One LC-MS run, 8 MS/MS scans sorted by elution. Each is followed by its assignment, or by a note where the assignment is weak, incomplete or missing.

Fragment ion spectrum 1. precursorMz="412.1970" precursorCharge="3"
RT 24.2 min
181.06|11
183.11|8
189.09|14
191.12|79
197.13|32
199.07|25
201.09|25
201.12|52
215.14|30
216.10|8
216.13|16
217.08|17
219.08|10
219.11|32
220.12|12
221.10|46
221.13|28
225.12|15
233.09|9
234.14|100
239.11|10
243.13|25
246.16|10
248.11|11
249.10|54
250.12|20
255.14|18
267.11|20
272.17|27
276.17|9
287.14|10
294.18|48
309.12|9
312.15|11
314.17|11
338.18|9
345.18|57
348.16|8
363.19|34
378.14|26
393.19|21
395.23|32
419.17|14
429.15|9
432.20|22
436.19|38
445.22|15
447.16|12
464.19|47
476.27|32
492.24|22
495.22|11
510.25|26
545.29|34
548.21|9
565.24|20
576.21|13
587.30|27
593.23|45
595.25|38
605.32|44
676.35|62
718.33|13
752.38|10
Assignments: 189.09 -> a2 | 199.07 -> b2-H2O | 217.08 -> b2 | 233.09 -> b4-NH3(2+) | 276.17 -> y2-H2O | 294.18 -> y2 | 395.23 -> y3 | 445.22 -> y7(2+) | 464.19 -> b4-H2O | 492.24 -> y4-H2O | 495.22 -> int HELD | 510.25 -> y4 | 593.23 -> b5-H2O | 752.38 -> y6
Candidate: ESQHELDTFK selected as M+1 (confident)
PTMs: none; Order not shown by the fragments: E1-S2, E5-L6, F9-K10

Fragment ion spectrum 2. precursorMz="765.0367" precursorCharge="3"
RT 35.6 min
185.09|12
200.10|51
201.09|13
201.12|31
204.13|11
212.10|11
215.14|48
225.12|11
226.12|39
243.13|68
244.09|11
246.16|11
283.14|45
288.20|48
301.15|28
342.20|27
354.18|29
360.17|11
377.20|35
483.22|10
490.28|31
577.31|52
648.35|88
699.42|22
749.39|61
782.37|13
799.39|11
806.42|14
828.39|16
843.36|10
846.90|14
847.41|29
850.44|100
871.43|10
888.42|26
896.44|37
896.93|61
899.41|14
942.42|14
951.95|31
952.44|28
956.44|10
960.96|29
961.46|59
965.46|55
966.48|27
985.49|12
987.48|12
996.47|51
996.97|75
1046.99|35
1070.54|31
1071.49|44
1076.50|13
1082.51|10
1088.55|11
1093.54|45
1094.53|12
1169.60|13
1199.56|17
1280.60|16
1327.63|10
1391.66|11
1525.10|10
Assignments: 200.10 -> b3 | 201.09 -> int AE | 201.12 -> int SL | 244.09 -> int QD | 246.16 -> y2 | 283.14 -> b4-H2O | 301.15 -> b4 | 354.18 -> b5-H2O | 360.17 -> y3-NH3 | 377.20 -> y3 | 483.22 -> b6-H2O | 490.28 -> y4 | 577.31 -> y5 | 648.35 -> y6 | 749.39 -> y7 | 782.37 -> y14(2+) | 846.90 -> y15(2+) | 850.44 -> y8 | 896.44 -> y16(2+) | 896.93 -> y16(2+) isotope | 951.95 -> y17-H2O(2+) | 952.44 -> y17-NH3(2+) | 960.96 -> y17(2+) | 961.46 -> y17(2+) isotope | 965.46 -> y9 | 987.48 -> y18-H2O(2+) | 996.47 -> y18(2+) | 996.97 -> y18(2+) isotope | 1046.99 -> y19(2+) | 1070.54 -> b11 | 1076.50 -> y10-NH3 | 1082.51 -> y20(2+) | 1093.54 -> y10 | 1199.56 -> b12 | 1327.63 -> b13
Candidate: GAATAEVERQGEQDTTASLMAR selected as M+1 (confident)
PTMs: none; Order not shown by the fragments: G1-A2, R9-G11, A21-R22

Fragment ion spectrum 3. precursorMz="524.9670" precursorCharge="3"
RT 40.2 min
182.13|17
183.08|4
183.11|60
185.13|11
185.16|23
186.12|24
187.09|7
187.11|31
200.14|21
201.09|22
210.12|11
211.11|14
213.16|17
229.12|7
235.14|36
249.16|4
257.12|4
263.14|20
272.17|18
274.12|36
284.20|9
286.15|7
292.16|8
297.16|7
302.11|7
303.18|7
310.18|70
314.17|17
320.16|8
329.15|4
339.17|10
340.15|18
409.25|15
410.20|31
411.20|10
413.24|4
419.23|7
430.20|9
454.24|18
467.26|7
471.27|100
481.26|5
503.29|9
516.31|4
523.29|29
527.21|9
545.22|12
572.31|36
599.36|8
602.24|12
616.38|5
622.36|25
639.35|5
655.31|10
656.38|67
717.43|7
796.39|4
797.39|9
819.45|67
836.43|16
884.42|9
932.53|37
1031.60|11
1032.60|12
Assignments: 183.08 -> int EA-H2O | 185.13 -> int AI | 185.16 -> int IV-CO | 186.12 -> int GK | 200.14 -> a2 | 201.09 -> int EA | 210.12 -> b2-H2O | 211.11 -> b2-NH3 | 213.16 -> int IV | 229.12 -> int VE | 284.20 -> int AIV | 286.15 -> y2-NH3 | 297.16 -> int PAQ | 303.18 -> y2 | 314.17 -> int EAI | 339.17 -> b3-H2O | 340.15 -> b3-NH3 | 410.20 -> b4-H2O | 413.24 -> int VEAI | 454.24 -> y4-NH3 | 471.27 -> y4 | 516.31 -> y9(2+) | 523.29 -> b5-H2O | 599.36 -> y5 | 622.36 -> b6-H2O | 639.35 -> y6-NH3 | 656.38 -> y6 | 819.45 -> y7 | 932.53 -> y8 | 1031.60 -> y9 | 1032.60 -> y9 isotope
Candidate: QVEAIVLYGKPAQR selected as M+1 (confident)
PTMs: none; Order not shown by the fragments: Q1-I5, P11-A12, Q13-R14

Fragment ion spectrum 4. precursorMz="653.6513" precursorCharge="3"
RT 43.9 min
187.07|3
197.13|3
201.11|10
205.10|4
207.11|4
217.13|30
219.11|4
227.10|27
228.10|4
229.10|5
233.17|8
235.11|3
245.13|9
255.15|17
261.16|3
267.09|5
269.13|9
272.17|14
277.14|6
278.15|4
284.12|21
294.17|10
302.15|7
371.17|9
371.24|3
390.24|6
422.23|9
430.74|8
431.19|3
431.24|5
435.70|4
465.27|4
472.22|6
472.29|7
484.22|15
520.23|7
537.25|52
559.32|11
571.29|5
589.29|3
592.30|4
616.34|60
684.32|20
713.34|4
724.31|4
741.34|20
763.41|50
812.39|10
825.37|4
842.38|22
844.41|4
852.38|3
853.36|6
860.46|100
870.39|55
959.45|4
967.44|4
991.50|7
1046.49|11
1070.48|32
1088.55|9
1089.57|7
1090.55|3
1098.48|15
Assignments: 187.07 -> int GE | 197.13 -> int VP | 201.11 -> int PM-CO | 205.10 -> int FG | 217.13 -> int PF-CO | 227.10 -> int EP | 229.10 -> int PM | 245.13 -> int PF | 255.15 -> y2-NH3 | 269.13 -> b4(2+) | 272.17 -> y2 | 277.14 -> b2-NH3 | 284.12 -> int GEP | 294.17 -> b2 | 302.15 -> int PFG | 371.17 -> b6(2+) | 371.24 -> y3 | 422.23 -> b3 | 430.74 -> y8(2+) | 431.19 -> int FGEP | 435.70 -> b7(2+) | 472.29 -> y4 | 484.22 -> b8(2+) | 520.23 -> b4-NH3 | 537.25 -> b4 | 559.32 -> y5 | 616.34 -> y6 | 684.32 -> b5 | 713.34 -> a6 | 724.31 -> b6-NH3 | 741.34 -> b6 | 763.41 -> y7 | 853.36 -> b7-NH3 | 860.46 -> y8 | 870.39 -> b7 | 967.44 -> b8 | 991.50 -> y9 | 1070.48 -> a9 | 1088.55 -> y10 | 1098.48 -> b9
Candidate: RHQDFGEPMPFGSTVPR selected as M+1 (confident)
PTMs: none; Order not shown by the fragments: R1-H2, P16-R17

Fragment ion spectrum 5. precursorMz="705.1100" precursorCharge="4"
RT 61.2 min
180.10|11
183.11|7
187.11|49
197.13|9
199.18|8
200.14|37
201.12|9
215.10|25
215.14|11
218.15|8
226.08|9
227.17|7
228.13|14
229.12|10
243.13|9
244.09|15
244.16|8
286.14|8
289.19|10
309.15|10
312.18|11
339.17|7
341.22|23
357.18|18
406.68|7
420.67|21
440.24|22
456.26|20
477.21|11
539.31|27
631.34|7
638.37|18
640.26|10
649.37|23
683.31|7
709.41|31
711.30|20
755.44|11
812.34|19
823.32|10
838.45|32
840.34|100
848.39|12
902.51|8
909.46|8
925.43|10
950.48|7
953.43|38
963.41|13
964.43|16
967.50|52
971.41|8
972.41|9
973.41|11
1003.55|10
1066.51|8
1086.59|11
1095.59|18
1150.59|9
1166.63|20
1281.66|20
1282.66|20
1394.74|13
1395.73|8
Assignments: 199.18 -> int IL-CO | 200.14 -> int AK | 201.12 -> int LD-CO | 215.14 -> int EI-CO | 226.08 -> int EN-H2O | 227.17 -> int IL | 228.13 -> int NI | 229.12 -> int LD | 243.13 -> int EI | 244.09 -> int EN | 312.18 -> y2 | 339.17 -> int LEN-H2O | 341.22 -> int NIL | 357.18 -> int LEN | 420.67 -> b7(2+) | 440.24 -> y3 | 477.21 -> b8(2+) | 539.31 -> y4 | 638.37 -> y5 | 640.26 -> b5 | 683.31 -> a6 | 709.41 -> y6 | 711.30 -> b6 | 812.34 -> a7 | 823.32 -> b7-NH3 | 838.45 -> y7 | 840.34 -> b7 | 925.43 -> a8 | 950.48 -> y8-NH3 | 953.43 -> b8 | 967.50 -> y8 | 1066.51 -> b9 | 1095.59 -> y9 | 1166.63 -> y10 | 1281.66 -> y11 | 1282.66 -> y11 isotope | 1394.74 -> y12
Candidate: C(cam)HRDAAEILENILDAKEEAVVQHR selected as M+1 (confident)
PTMs: carbamidomethylation on C1; Order not shown by the fragments: C1-A5, E10-I12, H23-R24

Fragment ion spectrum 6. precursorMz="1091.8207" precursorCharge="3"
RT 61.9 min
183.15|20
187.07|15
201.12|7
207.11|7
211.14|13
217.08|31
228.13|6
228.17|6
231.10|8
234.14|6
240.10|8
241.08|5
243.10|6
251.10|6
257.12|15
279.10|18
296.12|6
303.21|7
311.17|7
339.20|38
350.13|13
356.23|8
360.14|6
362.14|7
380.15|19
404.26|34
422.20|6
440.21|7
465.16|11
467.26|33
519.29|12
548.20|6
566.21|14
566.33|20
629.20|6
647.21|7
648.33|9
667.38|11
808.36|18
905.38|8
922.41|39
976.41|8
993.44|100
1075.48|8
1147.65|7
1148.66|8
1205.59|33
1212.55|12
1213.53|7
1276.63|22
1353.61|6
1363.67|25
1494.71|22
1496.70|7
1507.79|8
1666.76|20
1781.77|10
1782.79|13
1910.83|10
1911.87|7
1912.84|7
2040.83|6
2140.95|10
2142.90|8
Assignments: 183.15 -> int PL-CO | 187.07 -> b2 | 201.12 -> int VT | 211.14 -> int PL | 217.08 -> int DT | 228.13 -> int QV | 231.10 -> int TE | 251.10 -> int YD-CO | 257.12 -> int QQ | 279.10 -> int YD | 303.21 -> y2 | 339.20 -> int PLQ | 350.13 -> b3 | 360.14 -> int TEE | 362.14 -> int YDT-H2O | 380.15 -> int YDT | 404.26 -> y3 | 465.16 -> b4 | 467.26 -> int PLQQ | 519.29 -> y4 | 548.20 -> b5-H2O | 566.21 -> b5 | 566.33 -> int PLQQV | 648.33 -> y5 | 667.38 -> int PLQQVT | 808.36 -> y6 | 905.38 -> y7-NH3 | 922.41 -> y7 | 976.41 -> y8-NH3 | 993.44 -> y8 | 1075.48 -> y9-NH3 | 1205.59 -> y10 | 1276.63 -> y11 | 1353.61 -> y24(2+) | 1363.67 -> y12 | 1494.71 -> y13 | 1666.76 -> y15 | 1781.77 -> y16 | 1910.83 -> y17
Candidate: DAYDTPLQQVTEEDGDMSALVANC(cam)EDTKR selected as M+2 (confident)
PTMs: carbamidomethylation on C24; Order not shown by the fragments: D1-A2, P6-E12, G15-D16, L20-V21, K28-R29

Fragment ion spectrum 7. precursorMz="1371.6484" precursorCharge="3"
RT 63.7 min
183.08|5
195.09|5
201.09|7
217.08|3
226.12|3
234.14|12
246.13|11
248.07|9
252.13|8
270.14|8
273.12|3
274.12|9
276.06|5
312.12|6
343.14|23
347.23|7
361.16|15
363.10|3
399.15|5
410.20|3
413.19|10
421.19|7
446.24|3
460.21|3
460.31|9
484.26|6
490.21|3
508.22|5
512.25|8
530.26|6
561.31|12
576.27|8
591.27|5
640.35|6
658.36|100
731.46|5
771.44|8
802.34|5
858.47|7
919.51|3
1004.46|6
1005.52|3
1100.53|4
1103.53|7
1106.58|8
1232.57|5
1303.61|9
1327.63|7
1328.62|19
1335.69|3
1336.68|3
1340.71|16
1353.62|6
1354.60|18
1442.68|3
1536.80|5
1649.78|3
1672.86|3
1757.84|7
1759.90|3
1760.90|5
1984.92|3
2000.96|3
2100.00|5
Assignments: 226.12 -> int QP | 246.13 -> int C(cam)L-CO | 248.07 -> int SC(cam) | 273.12 -> int TGN | 274.12 -> int C(cam)L | 343.14 -> b3-H2O | 361.16 -> b3 | 413.19 -> int PPSM | 421.19 -> int C(cam)LF | 446.24 -> y4-H2O | 508.22 -> int SC(cam)LF | 512.25 -> int PPSMV | 561.31 -> y5 | 640.35 -> y6-H2O | 658.36 -> y6 | 771.44 -> y7 | 858.47 -> y8 | 1106.58 -> y10 | 1327.63 -> y25-H2O(2+) | 1340.71 -> y12 | 1353.62 -> b14 | 1757.84 -> y16 | 2000.96 -> y18 | 2100.00 -> y19
Candidate: LSC(cam)LFSGGASTTGNSISSADVVQDSSDQPHTFSLPPSMVK selected as M+1 (leaning)

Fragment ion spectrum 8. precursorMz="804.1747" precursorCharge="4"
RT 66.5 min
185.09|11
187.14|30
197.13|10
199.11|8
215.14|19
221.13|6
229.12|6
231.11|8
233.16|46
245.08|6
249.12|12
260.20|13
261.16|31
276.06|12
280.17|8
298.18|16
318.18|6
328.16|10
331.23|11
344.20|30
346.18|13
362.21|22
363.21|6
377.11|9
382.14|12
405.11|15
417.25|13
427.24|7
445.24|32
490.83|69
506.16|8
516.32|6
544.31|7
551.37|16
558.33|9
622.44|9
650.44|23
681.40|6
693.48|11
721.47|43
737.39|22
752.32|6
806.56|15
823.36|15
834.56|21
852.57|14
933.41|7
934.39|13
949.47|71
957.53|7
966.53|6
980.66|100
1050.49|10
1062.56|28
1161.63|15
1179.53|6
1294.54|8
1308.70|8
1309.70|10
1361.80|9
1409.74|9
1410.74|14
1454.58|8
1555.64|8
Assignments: 233.16 -> a2 | 260.20 -> y2 | 261.16 -> b2 | 331.23 -> y3 | 344.20 -> b3-H2O | 362.21 -> b3 | 377.11 -> int TC(cam)D | 382.14 -> int HED | 405.11 -> int C(cam)DE | 490.83 -> y9(2+) | 506.16 -> int TC(cam)DE | 551.37 -> int PRLAL | 558.33 -> b5-H2O | 650.44 -> int PRLALV | 681.40 -> y12(2+) | 957.53 -> y17-NH3(2+) | 980.66 -> y9 | 1050.49 -> b18-NH3(2+) | 1361.80 -> y12
Candidate: LFTLTTTC(cam)DEVQAEQLHEDPRLALVALK selected as M+2 (tentative) or LFTLTTTC(cam)DEVQ(deam)AEQLHEDPRLALVALK selected as M+1 (doubtful) or LFTLTTTC(cam)DEVQAEQ(deam)LHEDPRLALVALK selected as M+1 (doubtful)

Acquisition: The sample material stems from Leishmania mexicana MHOM/GT/2001/U1103. Sample details: strain: MHOM/GT/2001/U1103 Cas9 T7; material: flagellar skeletons (axonemes) of promastigotes; genotype: parental (Cas9 T7); extract: detergent- and salt-insoluble flagellar skeleton fraction. Digestion enzyme: trypsin. Fragmentation was carried out by HCD, with Q Exactive as the instrument.